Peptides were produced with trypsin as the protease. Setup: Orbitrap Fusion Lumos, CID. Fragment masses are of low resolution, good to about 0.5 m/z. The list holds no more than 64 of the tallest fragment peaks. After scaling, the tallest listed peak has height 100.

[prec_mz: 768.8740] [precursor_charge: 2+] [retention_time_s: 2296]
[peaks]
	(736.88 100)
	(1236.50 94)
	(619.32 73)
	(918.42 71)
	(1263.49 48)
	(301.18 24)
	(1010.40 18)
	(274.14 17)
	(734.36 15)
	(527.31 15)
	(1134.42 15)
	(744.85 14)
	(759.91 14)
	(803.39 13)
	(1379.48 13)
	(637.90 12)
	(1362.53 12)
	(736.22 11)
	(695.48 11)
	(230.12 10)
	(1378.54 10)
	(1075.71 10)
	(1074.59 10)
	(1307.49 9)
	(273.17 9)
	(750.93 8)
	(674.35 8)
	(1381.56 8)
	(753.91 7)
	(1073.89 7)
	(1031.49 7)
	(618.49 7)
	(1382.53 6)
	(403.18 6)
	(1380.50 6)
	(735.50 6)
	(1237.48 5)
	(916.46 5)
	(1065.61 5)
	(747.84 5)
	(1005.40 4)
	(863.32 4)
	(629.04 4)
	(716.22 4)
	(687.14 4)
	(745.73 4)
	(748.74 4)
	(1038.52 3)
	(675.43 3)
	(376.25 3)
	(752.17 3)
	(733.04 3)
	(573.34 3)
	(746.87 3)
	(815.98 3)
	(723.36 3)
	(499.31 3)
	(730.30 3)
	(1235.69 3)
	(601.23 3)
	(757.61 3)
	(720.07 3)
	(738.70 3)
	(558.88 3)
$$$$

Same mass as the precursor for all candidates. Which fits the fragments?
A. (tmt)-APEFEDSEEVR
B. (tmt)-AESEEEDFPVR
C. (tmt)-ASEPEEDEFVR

Candidate A: (tmt)-APEFEDSEEVR. Matched b and y ions by option: 17 for A, 6 for B and 6 for C.

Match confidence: confident, 99%
Explained peaks:
mz,ion
274.14,y2
403.18,y3
619.32,y5
734.36,y6
863.32,y7
1010.40,y8
1236.50,y10
301.18,b1
527.31,b3
674.35,b4
803.39,b5
918.42,b6
1005.40,b7
1134.42,b8
1263.49,b9
1362.53,b10
601.23,y5-H2O
716.22,y6-H2O
273.17,a1
499.31,a3
759.91,prec-H2O++
675.43,b4 13C
735.50,y6 13C
1237.48,y10 13C